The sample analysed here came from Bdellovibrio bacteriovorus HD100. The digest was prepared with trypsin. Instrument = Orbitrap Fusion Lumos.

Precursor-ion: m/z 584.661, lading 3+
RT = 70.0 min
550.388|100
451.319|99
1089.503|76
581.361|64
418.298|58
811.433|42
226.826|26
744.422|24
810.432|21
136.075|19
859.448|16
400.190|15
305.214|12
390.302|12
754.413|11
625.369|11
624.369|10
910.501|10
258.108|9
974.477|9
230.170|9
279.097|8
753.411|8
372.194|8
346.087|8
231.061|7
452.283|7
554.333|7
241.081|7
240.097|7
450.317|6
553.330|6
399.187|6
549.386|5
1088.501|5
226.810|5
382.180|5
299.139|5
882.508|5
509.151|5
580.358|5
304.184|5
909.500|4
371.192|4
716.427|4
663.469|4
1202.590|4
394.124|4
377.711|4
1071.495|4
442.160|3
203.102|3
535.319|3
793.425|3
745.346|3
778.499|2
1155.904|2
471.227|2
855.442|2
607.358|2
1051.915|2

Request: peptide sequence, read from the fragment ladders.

Charge 3+ and m/z 584.661 put the neutral mass of the precursor at 1750.961 Da.

y ladder as read from the C-terminus, with water plus a proton (19.018) as the base:
y1 451.319: +432.301 = K(+304.21)
y2 550.388: +99.069 = V
y3 663.469: +113.081 = L/I
y4 778.499: +115.030 = D
Gap from the last y ion to MH+: 973.47 = a gap that this step does not resolve

Series: b; read from: N-terminus; start: a proton (1.007):
b1 418.298: +417.291 = L/I with the terminal +304.21
b2 581.361: +163.063 = Y
b3 744.422: +163.061 = Y
b4 859.448: +115.026 = D
b5 974.477: +115.029 = D
b6 1089.503: +115.026 = D
b7 1202.590: +113.087 = L/I
From the last b ion up to MH+ less water: 531.37 = possibly K(+304.21) + V (order not shown)

(+304.21)-IYYDDDIVK(+304.21), calculated mass 1750.964 Da, is the peptide that was matched. The masses do not tell L from I, so that choice is not read from the ladders.

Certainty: 0.99
Fragment annotation: y2 550.388 | y1 451.319 | b6 1089.503 | b2 581.361 | b1 418.298 | b3 744.422 | immonium Y 136.075 | b4 859.448 | cleaved tag 305.214 | a1 390.302 | b5 974.477 | int. YD 279.097 | int. DDD 346.087 | int. DD 231.061 | int. YDDD 509.151 | a3 716.427 | y3 663.469 | b7 1202.590 | int. YDD 394.124 | b6-18 1071.495 | int. YYD 442.160 | y4 778.499